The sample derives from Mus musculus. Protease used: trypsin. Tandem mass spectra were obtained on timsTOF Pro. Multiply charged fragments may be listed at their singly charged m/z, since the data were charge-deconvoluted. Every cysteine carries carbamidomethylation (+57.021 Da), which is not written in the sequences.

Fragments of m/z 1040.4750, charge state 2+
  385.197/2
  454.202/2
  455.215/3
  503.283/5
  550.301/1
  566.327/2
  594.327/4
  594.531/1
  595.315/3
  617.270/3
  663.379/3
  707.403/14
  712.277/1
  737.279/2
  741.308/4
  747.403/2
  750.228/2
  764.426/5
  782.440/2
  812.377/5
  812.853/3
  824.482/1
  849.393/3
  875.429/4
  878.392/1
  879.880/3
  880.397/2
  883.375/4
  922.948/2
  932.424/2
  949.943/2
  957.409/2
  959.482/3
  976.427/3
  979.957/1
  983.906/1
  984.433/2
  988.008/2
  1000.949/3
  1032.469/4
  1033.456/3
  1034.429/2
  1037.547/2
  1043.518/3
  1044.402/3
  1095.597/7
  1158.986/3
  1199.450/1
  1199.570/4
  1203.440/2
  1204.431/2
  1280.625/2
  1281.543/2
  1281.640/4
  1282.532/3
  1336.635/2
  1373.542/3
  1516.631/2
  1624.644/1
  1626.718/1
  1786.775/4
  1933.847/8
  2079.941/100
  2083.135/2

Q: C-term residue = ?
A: Lysine [K].

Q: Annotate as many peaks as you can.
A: 2079.941 [precursor], 707.403 [b6], 1933.847 [b15], 764.426 [b7], 1786.775 [b14], 883.375 [y6], 594.327 [b5], 1373.542 [y10], 617.270 [y4], 566.327 [a5], 1037.547 [b9], 1203.440 [y8], 1626.718 [b13]

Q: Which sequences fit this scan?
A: ITLEHLGICCHEYCFK
Confidence in the match: near certain